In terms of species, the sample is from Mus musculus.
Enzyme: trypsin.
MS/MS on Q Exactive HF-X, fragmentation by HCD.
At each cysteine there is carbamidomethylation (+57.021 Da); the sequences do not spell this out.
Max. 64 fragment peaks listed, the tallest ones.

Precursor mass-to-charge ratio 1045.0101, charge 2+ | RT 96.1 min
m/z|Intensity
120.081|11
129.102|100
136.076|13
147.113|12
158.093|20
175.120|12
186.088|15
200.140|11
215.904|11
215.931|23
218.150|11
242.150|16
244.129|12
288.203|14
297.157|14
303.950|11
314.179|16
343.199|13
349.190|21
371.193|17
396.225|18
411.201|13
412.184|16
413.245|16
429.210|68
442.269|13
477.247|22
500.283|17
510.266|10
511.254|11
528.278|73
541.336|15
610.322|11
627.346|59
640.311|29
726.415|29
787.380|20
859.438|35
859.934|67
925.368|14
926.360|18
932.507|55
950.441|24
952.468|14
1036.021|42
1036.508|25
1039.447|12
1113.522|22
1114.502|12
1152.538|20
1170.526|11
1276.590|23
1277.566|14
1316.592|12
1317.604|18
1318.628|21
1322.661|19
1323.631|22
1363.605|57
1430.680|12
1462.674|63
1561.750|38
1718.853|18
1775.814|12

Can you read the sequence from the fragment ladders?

Since the precursor at m/z 1045.0101 has charge 2+, its neutral mass is 2088.006 Da.

Stepping through the y ions from the C-terminus, beginning from water plus a proton (19.018):
y1 147.113: +128.095 = K
y2 218.150: +71.037 = A
y3 349.190: +131.040 = M
y4 477.247: +128.057 = Q
y5 640.311: +163.064 = Y
y6 787.380: +147.069 = F
y7 950.441: +163.061 = Y
y ion 1363.605: +413.164 = a gap (residues unknown)
y ion 1462.674: +99.069 = V
y ion 1561.750: +99.076 = V
Difference between MH+ and the last y ion: 527.26 = a gap (residues unknown)

Take a proton (1.007) as the start and read the b series from the N-terminus:
b2 186.088: +185.081 = a gap that could be A + N, or G + Q
b3 314.179: +128.091 = K
b4 429.210: +115.031 = D
b5 528.278: +99.068 = V
b6 627.346: +99.068 = V
b7 726.415: +99.069 = V

These singly charged ions give only part of the sequence: [gap 185.081]KDVVV[gap 413.164]YFYQMAK.

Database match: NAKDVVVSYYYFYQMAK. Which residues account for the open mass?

The gap of 185.081 is NA, calculated 185.080.
The gap of 413.164 is SYY, calculated 413.159.
The peptide's calculated mass is 2088.003 Da.

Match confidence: confident, 99%
Ion assignments: imm F 120.081 | y1-H2O 129.102 | imm Y 136.076 | y1 147.113 | a2 158.093 | b2 186.088 | y2-H2O 200.140 | y2 218.150 | internal KD 244.129 | b3-NH3 297.157 | b3 314.179 | internal KDV 343.199 | y3 349.190 | b4-H2O 411.201 | b4-NH3 412.184 | b4 429.210 | internal KDVV 442.269 | y4 477.247 | a5 500.283 | b5-H2O 510.266 | b5-NH3 511.254 | b5 528.278 | b6-NH3 610.322 | b6 627.346 | y5 640.311 | b7 726.415 | y6 787.380 | y7 950.441 | y15^2+ 952.468 | y10 1363.605 | y11 1462.674 | y12 1561.750